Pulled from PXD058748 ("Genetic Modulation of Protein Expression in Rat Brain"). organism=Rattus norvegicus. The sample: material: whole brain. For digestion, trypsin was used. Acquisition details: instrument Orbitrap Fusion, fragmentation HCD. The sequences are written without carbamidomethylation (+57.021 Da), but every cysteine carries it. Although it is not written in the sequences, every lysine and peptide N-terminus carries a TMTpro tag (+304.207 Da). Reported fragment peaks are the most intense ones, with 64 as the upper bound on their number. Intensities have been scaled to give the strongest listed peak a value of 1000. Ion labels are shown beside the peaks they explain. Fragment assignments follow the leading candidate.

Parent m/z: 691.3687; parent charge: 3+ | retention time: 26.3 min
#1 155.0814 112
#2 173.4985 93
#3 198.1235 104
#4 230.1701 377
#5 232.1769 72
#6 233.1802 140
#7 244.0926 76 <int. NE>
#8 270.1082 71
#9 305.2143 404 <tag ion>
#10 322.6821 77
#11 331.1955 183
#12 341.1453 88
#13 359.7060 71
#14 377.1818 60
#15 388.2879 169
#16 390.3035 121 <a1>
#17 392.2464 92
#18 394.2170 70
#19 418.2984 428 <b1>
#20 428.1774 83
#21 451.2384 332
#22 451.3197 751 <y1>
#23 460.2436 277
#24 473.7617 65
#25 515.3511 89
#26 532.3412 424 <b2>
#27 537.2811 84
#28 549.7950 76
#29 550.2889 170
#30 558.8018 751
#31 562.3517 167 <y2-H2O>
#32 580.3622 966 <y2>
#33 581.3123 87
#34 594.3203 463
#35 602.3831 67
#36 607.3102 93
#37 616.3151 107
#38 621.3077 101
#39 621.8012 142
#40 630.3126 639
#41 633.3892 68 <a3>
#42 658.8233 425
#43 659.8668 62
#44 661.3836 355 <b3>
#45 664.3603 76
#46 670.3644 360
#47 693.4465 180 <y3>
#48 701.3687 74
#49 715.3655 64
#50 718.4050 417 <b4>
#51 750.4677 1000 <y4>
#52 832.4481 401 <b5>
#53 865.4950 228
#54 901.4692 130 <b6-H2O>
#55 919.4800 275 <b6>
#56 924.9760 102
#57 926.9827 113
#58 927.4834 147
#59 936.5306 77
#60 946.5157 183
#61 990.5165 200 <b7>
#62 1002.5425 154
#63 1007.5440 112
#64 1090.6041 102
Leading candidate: LNEGNSAM[+15.9949]ANGIEK (near certain)
PTMs: oxidation on M8 | Chemical formula: C74[13C]14H148N20[15N]4O30S | Precursor error: -1.1 ppm | Intensity explained: 45% | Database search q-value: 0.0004